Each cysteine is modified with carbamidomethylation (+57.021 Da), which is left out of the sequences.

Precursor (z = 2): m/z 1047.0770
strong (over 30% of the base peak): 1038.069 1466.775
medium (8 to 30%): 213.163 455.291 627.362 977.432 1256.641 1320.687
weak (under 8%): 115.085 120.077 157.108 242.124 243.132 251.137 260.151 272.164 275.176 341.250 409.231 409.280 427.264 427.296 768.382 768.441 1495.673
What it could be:
  LVELATPIPAEVQAAQSEVK 0.60
Annotation: 1466.775 y14, 1038.069 p-H2O²⁺, 1256.641 y12, 455.291 b4, 627.362 b6, 213.163 b2, 243.132 internal EL

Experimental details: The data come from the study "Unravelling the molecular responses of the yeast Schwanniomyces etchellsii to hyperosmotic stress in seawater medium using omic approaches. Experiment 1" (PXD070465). Sample details: organism: Schwanniomyces etchellsii; strain: CECT 11406; material: yeast cells. The peptides come from proteins digested with trypsin. The instrument used was TripleTOF 6600+.